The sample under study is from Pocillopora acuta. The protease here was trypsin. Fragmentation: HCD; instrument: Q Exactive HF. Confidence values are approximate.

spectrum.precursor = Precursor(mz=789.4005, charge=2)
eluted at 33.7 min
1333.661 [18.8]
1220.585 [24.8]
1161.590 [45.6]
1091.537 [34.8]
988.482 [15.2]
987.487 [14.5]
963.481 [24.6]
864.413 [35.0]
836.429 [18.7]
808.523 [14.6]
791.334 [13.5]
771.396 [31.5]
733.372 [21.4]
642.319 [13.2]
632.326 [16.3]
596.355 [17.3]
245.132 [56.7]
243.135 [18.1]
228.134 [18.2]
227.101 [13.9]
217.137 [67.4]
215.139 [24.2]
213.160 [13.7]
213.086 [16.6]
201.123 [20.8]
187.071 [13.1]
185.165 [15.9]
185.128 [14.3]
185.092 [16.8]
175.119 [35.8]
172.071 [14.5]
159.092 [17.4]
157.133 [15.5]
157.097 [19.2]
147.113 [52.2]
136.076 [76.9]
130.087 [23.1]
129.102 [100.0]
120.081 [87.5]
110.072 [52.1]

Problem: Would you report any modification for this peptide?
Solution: The answer is no.

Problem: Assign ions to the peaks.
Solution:
y1	147.113
y6	632.326
y7	733.372
y8	864.413
y9	963.481
y11	1091.537
y12	1220.585
y13	1333.661
b2	245.132
y1-H2O	129.102
y1-NH3	130.087
a2	217.137
internal GAV	228.134

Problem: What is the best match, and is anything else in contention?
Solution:
1. MIIEGAVMTGDEAIK 99%

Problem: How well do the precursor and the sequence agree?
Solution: The calculated m/z is 789.3993, so the error is +1.5 ppm.

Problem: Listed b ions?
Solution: b2.

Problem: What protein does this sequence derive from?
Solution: Sortilin-related receptor (PMEA_00004050, A0AAU9WHT0, Pocillopora meandrina), residues 1797 to 1811.